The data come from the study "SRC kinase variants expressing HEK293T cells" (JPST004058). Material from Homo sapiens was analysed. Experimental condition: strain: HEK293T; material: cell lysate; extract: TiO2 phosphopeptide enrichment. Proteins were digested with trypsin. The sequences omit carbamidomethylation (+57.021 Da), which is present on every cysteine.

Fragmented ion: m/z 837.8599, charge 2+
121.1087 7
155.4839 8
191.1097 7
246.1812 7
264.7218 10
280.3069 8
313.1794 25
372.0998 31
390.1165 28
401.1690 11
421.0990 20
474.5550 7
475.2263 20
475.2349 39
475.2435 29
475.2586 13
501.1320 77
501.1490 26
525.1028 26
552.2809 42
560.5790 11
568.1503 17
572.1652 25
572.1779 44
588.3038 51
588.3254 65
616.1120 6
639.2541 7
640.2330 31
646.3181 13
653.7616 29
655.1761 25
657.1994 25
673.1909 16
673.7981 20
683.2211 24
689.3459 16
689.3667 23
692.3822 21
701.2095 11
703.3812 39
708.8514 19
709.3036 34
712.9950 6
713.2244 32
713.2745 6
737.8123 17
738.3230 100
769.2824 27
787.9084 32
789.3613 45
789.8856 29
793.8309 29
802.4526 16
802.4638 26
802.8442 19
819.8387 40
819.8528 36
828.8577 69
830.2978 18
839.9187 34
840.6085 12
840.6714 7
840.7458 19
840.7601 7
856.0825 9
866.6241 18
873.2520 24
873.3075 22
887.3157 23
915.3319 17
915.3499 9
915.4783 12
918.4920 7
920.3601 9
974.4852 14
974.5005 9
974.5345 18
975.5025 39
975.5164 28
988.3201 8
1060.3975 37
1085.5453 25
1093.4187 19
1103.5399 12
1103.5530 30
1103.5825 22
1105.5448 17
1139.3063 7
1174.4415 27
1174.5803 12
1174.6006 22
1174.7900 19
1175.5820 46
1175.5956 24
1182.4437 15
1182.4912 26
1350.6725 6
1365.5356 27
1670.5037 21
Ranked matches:
  AEGY[Phospho]AEGDLTLYHR 99%
Molecular formula: C70H104N19O27P
Precursor mass error: -2.0 ppm
Cleavages seen: 9 of 13
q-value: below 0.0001
Measured neutral mass: 1673.705 Da
Residues whose order the peaks leave open: A1-E2, G7-D8, Y12-R14
Annotated peaks: y3 at 475.2435 | y4 at 588.3254 | y5 at 689.3667 | y6 at 802.4526 | y8 at 974.5005 | y9 at 1103.5530 | y9++ at 552.2809 | y10 at 1174.5803 | y11++ at 709.3036 | y12++ at 737.8123 | b4 at 501.1320 | b5 at 572.1779 | b6 at 701.2095 | b8 at 873.2520 | y9-H2O at 1085.5453 | y13-NH3++ at 793.8309 | b11-H2O at 1182.4912 | parent-H2O++ at 828.8577